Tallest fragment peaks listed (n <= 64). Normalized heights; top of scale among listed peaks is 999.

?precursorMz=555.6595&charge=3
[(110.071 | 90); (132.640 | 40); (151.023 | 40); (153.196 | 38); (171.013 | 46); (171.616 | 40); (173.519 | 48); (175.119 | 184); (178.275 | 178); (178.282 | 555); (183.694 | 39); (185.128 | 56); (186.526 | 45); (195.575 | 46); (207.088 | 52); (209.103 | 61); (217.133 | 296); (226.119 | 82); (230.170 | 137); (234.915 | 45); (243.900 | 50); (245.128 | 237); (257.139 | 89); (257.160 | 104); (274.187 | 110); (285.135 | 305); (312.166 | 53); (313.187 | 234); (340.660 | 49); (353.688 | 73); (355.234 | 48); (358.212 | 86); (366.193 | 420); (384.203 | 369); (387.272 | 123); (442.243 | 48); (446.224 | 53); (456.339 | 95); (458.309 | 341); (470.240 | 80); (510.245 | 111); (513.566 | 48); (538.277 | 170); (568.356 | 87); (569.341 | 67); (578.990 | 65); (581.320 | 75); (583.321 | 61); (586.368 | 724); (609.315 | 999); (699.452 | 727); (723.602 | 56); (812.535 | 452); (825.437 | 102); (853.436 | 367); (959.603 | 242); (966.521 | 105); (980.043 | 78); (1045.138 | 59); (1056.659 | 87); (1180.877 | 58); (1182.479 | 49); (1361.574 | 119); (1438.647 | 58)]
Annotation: 175.119 [y1], 274.187 [y2], 387.272 [y3], 458.309 [y4], 586.368 [y5], 699.452 [y6], 812.535 [y7], 959.603 [y8], 1056.659 [y9], 285.135 [b2], 384.203 [b3], 538.277 [b5], 609.315 [b6], 353.688 [b7^2], 853.436 [b8], 966.521 [b9], 257.160 [y2-NH3], 569.341 [y5-NH3], 366.193 [b3-H2O], 257.139 [a2], 581.320 [a6], 825.437 [a8], 185.128 [int AL], 217.133 [int PF-CO], 226.119 [int PGA], 245.128 [int PF], 313.187 [int LQA], 355.234 [int LLQ], 358.212 [int PFL], 470.240 [int PGAPF], 583.321 [int PGAPFL], 110.071 [imm. H]
Peptide matches:
#1 HFVPGAPFLLQALVR (prob. 99%)
Monoisotopic mass: 1663.9562 Da | Share of listed intensity explained: 75% | Bonds covered: 12 of 14 | Neutral mass: 1663.957 Da

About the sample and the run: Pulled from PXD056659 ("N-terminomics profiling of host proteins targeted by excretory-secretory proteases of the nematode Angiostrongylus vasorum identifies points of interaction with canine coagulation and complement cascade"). The study's record names Canis lupus familiaris and Angiostrongylus vasorum. ProteoMiner enrichment, reduction/alkylation, TMT10plex N-terminal labelling, pooling, trypsin digestion, HPG-ALD polymer negative selection (TAILS), C18 cleanup; nanoLC C18 Orbitrap Fusion Lumos DDA, HCD, positive mode. Proteolytic enzyme: trypsin. Acquisition details: instrument Orbitrap Fusion Lumos, fragmentation HCD.